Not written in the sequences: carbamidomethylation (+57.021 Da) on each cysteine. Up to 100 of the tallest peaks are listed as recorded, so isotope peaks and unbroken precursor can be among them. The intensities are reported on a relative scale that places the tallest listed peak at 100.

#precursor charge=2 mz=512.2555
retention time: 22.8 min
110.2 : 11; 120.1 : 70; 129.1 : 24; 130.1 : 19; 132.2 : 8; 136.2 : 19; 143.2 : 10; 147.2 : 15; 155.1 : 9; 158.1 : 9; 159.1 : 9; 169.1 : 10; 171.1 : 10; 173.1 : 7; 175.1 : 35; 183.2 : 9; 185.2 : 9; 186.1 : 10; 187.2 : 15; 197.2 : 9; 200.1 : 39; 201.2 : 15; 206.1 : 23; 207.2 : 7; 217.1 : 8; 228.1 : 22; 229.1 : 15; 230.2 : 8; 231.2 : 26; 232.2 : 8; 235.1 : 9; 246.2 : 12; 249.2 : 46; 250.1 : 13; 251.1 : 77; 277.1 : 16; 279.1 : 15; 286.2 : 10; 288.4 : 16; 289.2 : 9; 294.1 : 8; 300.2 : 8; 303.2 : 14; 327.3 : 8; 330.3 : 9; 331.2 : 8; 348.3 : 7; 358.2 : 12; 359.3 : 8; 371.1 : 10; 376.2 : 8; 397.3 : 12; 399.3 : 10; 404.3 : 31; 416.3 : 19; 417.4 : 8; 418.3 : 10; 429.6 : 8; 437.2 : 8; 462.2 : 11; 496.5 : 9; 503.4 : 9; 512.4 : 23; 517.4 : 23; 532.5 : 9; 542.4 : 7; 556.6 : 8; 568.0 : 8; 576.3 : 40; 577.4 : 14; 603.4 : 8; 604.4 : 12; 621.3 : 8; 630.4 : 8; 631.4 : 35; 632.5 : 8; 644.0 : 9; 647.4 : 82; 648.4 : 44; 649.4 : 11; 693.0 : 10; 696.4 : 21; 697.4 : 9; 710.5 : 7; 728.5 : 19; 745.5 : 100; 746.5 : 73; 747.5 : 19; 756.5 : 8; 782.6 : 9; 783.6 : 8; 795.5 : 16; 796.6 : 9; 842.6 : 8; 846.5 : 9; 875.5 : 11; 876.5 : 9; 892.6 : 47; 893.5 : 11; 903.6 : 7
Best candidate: MFNNLTQR
How sure: 0.99
Molecular formula: C43H70N14O13S; Calculated mass: 1022.4967 Da; Precursor mass error: -0.3 ppm; Protein match: Signal recognition particle protein (ffh, P57473)
Identified fragments: imm. F (120.1) | y1-NH3 (158.1) | y1 (175.1) | a2 (251.1) | b2 (279.1) | y2-NH3 (286.2) | y2 (303.2) | b3-NH3 (376.2) | y3 (404.3) | prec-H2O^2 (503.4) | y4 (517.4) | y5 (631.4) | y5 isotope (632.5) | y6 (745.5) | y7-NH3 (875.5) | y7 (892.6) | y7 isotope (893.5)

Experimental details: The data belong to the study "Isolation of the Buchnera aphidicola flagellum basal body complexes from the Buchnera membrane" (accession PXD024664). Taxonomy: Buchnera aphidicola str. APS (Acyrthosiphon pisum). Buchnera cells isolated from pea aphids, lysed (lysozyme, EDTA, Triton, DNase), pH 10, 5000g spins, 30,000g pellet in TET buffer; SDS-PAGE bands excised; C18 nanoLC-MS/MS on Orbitrap Fusion, HCD; SEQUEST/Proteome Discoverer. Experimental condition: strain: APS (symbiont of Acyrthosiphon pisum); material: Buchnera cells isolated from pea aphids; host: Acyrthosiphon pisum line LSR1, 4th instar. Proteins were digested with trypsin. MS instrument: Orbitrap Fusion. The fragment scans are low resolution (about ±0.5 m/z).